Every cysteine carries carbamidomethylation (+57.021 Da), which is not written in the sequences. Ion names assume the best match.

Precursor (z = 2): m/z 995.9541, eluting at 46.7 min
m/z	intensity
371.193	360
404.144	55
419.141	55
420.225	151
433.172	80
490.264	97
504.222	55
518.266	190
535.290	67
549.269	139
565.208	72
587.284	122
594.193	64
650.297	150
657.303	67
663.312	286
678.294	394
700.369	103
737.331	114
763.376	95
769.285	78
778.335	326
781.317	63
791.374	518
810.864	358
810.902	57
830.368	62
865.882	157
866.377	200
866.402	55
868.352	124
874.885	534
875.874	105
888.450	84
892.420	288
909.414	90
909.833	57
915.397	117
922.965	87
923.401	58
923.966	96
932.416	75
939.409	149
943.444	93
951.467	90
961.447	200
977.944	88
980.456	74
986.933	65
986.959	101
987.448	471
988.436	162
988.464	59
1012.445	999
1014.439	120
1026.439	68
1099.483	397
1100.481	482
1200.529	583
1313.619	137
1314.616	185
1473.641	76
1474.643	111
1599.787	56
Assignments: 1012.445 (y8); 1200.529 (y10); 874.885 (y14^2); 791.374 (b6); 1100.481 (y9 iso1); 987.448 (precursor-17^2); 1099.483 (y9); 678.294 (b5); 371.193 (b3); 810.864 (y13^2); 778.335 (y6); 892.420 (b7); 663.312 (y5); 866.377 (y14-17^2); 961.447 (b8-18); 518.266 (b4); 1314.616 (y11 iso1); 865.882 (y14-18^2); 420.225 (y3); 650.297 (a5); 939.409 (y15^2); 549.269 (y4); 1313.619 (y11); 915.397 (y7); 737.331 (y12^2); 1474.643 (y12 iso1); 986.959 (precursor-18^2); 490.264 (a4); 763.376 (a6); 1473.641 (y12); 565.208 (int(EQFC)); 657.303 (y11^2)
Top hit: IEQFCITSPHDNESWK
Est. probability: 99%
Mods: only the fixed ones
Elemental formula: C87H127N23O29S
Calculated mass: 1989.8891 Da
Cleavages seen: 13 of 15
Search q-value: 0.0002
Observed mass: 1989.894 Da
Residues whose order the peaks leave open: S14-K16

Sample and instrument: Sample from Adineta vaga. Experimental condition: material: whole animal soluble protein extract. Digest: trypsin. Analysis was carried out on timsTOF Pro.